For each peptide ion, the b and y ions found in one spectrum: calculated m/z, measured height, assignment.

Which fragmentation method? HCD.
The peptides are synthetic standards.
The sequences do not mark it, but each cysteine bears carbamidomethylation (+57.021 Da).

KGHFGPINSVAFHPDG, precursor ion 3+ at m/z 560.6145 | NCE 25
643.283 | 999 y6
469.746 | 549 b9++
426.230 | 440 b8++
369.208 | 370 b7++
470.251 | 290 b4
742.352 | 270 y7
829.384 | 270 y8
288.119 | 260 y3
519.280 | 240 b10++
572.246 | 240 y5
943.427 | 240 y9
737.409 | 200 b7
312.666 | 170 b6++
425.178 | 120 y4
554.799 | 120 b11++
851.452 | 110 b8
938.484 | 110 b9
527.273 | 90 b5
696.862 | 80 b13++
323.183 | 70 b3
577.285 | 60 y11++
472.217 | 50 y9++
322.145 | 40 y6++
415.196 | 40 y8++
605.796 | 40 y12++
628.333 | 40 b12++
679.330 | 30 y13++

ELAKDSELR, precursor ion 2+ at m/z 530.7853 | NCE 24
288.203 | 999 y2
409.722 | 979 y7++
818.437 | 799 y7
619.305 | 679 y5
773.368 | 609 b7
747.400 | 410 y6
466.264 | 390 y8++
504.278 | 350 y4
243.134 | 290 b2
175.119 | 160 y1
374.203 | 160 y6++
557.293 | 160 b5
314.171 | 70 b3
886.452 | 60 b8

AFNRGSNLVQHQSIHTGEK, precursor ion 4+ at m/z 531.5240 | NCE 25
635.661 | 999 y17+++
632.326 | 569 y11++
684.684 | 470 y18+++
582.791 | 430 y10++
518.762 | 380 y9++
747.353 | 330 b7
860.437 | 330 b8
430.722 | 220 b8++
659.661 | 220 b18+++
434.225 | 130 y4
147.113 | 110 y1
571.283 | 110 y5
688.868 | 110 y12++
219.113 | 100 b2
421.886 | 100 y11+++
720.361 | 80 b13++
776.903 | 80 b14++
286.145 | 70 y5++
480.257 | 70 b9++
899.458 | 70 y8
459.581 | 60 y12+++
497.595 | 60 y13+++
745.889 | 60 y13++
771.400 | 60 y7
563.957 | 50 b15+++
597.647 | 50 y16+++
959.506 | 50 b9
374.180 | 40 b7++
544.286 | 30 b10++
612.815 | 30 b11++
676.845 | 30 b12++
333.177 | 20 y3

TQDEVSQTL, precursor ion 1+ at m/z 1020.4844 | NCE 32
474.183 | 999 b4
230.114 | 729 b2
345.140 | 599 b3
573.251 | 240 b5
660.284 | 120 b6
233.150 | 80 y2
132.102 | 50 y1
361.208 | 40 y3
788.342 | 30 b7
889.390 | 30 b8
448.240 | 20 y4
547.309 | 20 y5

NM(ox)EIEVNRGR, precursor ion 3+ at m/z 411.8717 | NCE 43
365.701 | 999 y6++
422.243 | 849 y7++
301.180 | 609 y5++
175.119 | 290 y1
232.140 | 270 y2
486.765 | 150 y8++
251.646 | 110 y4++
730.395 | 70 y6
262.086 | 60 b2
502.284 | 50 y4
601.353 | 50 y5
194.624 | 40 y3++

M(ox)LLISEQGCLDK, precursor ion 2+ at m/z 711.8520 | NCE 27
374.211 | 999 b3
936.409 | 999 y8
1049.493 | 869 y9
261.127 | 599 b2
1162.577 | 509 y10
849.377 | 150 y7
487.295 | 140 b4
592.276 | 120 y5
720.334 | 110 y6
375.224 | 90 y3
262.140 | 70 y2
535.254 | 40 y4
1275.661 | 40 y11
147.113 | 30 y1
574.327 | 20 b5
581.792 | 20 y10++
525.250 | 10 y9++
1276.591 | 10 b11

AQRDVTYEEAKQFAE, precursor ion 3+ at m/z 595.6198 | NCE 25
148.060 | 999 y1
783.881 | 619 b13++
671.347 | 539 b6
710.347 | 509 b12++
819.400 | 400 b14++
219.098 | 330 y2
834.410 | 330 b7
822.399 | 320 y7
693.357 | 300 y6
570.299 | 230 b5
963.453 | 230 b8
482.230 | 210 b8++
622.320 | 210 y5
951.442 | 160 y8
1163.533 | 150 b10
546.751 | 130 b9++
646.318 | 120 b11++
336.177 | 110 b6++
417.709 | 110 b7++
1092.496 | 100 b9
1114.505 | 60 y9
471.231 | 50 b4
557.756 | 50 y9++
356.204 | 40 b3
366.166 | 40 y3
494.225 | 40 y4
582.270 | 40 b10++
200.103 | 30 b2
1291.628 | 30 b11
285.653 | 20 b5++
411.703 | 20 y7++

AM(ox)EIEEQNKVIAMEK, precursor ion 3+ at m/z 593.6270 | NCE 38
147.113 | 999 y1
478.233 | 799 y4
591.317 | 779 y5
276.155 | 659 y2
690.385 | 569 y6
407.196 | 539 y3
219.080 | 529 b2
348.122 | 390 b3
659.837 | 230 y11++
932.523 | 210 y8
818.480 | 200 y7
1318.667 | 110 y11
461.206 | 70 b4
780.901 | 70 y13++
530.795 | 60 y9++
595.316 | 60 y10++
716.379 | 60 y12++
1060.582 | 60 y9
1189.625 | 50 y10

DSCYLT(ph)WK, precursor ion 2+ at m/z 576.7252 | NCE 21
475.696 | 999 y6++
514.206 | 859 y3
790.354 | 849 y5
950.384 | 410 y6
627.290 | 390 y4
363.097 | 380 b3
203.066 | 350 b2
519.212 | 320 y7++
526.160 | 280 b4
147.113 | 230 y1
333.192 | 190 y2
639.244 | 190 b5

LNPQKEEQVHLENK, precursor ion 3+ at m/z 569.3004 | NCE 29
640.341 | 999 y5
261.156 | 979 y2
723.373 | 849 b12++
147.113 | 669 y1
602.309 | 579 b10++
503.282 | 509 y4
320.674 | 440 y5++
658.852 | 360 b11++
780.394 | 350 b13++
967.484 | 350 b8
563.280 | 340 y9++
228.134 | 330 b2
710.383 | 330 b6
370.208 | 320 y6++
1125.553 | 320 y9
390.198 | 310 y3
739.410 | 310 y6
1066.553 | 300 b9
839.426 | 280 b7
867.468 | 240 y7
581.341 | 120 b5
420.217 | 90 b7++

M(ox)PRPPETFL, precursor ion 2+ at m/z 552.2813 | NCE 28
825.392 | 999 b7
972.461 | 410 b8
724.345 | 320 b6
279.170 | 300 y2
413.200 | 240 b7++
132.102 | 200 y1
703.366 | 110 y6
401.197 | 90 b3
486.734 | 80 b8++
362.676 | 60 b6++
956.520 | 40 y8
859.467 | 30 y7

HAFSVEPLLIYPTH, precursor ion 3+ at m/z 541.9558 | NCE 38
156.077 | 999 y1
354.177 | 450 y3
671.315 | 390 b6
517.241 | 180 y4
257.124 | 160 y2
209.103 | 140 b2
542.272 | 80 b5
356.172 | 70 b3
443.204 | 70 b4
881.452 | 70 b8
336.161 | 60 b6++
743.409 | 60 y6
630.325 | 50 y5
384.687 | 30 b7++
856.493 | 20 y7
994.536 | 20 b9